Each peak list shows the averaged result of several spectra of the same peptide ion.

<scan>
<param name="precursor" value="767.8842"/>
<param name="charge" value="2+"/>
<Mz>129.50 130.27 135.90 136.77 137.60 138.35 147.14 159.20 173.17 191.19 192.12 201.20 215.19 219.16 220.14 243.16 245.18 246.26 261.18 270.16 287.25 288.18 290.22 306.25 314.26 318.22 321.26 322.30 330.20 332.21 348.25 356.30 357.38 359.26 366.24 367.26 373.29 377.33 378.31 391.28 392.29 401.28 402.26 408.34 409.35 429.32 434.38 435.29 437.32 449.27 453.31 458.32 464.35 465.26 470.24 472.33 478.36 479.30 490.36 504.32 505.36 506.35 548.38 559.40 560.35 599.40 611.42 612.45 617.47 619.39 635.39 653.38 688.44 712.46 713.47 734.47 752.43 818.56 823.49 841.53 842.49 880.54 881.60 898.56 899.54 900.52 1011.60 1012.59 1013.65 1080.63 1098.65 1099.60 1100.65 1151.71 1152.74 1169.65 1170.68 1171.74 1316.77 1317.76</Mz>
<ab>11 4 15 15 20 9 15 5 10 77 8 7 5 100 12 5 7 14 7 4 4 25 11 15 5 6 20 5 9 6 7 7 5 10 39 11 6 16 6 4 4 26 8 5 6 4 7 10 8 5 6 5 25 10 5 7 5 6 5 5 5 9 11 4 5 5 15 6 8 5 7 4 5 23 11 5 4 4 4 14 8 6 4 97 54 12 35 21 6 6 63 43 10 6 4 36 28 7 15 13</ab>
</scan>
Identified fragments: 147.14 (y1), 246.26 (y2), 377.33 (y3), 464.35 (y4), 611.42 (y5), 712.46 (y6), 841.53 (y7), 898.56 (y8), 1011.60 (y9), 1098.65 (y10), 1169.65 (y11), 1316.77 (y12), 219.16 (b2), 366.24 (b3), 437.32 (b4), 359.26 (y3-H2O), 880.54 (y8-H2O), 1080.63 (y10-H2O), 1151.71 (y11-H2O), 201.20 (b2-H2O), 348.25 (b3-H2O), 506.35 (b5-H2O), 619.39 (b6-H2O), 191.19 (a2), 409.35 (a4), 367.26 (b3 13C), 378.31 (y3 13C), 465.26 (y4 13C), 612.45 (y5 13C), 713.47 (y6 13C), 842.49 (y7 13C), 881.60 (y8-H2O 13C), 899.54 (y8 13C), 1012.59 (y9 13C), 1099.60 (y10 13C), 1170.68 (y11 13C), 1317.76 (y12 13C)
Peptide: FAFASLGETFSMVK
How sure: 99%
PTMs: none; Molecular formula: C72H107N15O20S; Calculated mass: 1533.7538 Da; Order not shown by the fragments: F1-A2

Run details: Origin (species): Zea mays. Fragmented using HCD. Fragment masses are of low resolution, good to about 0.5 m/z.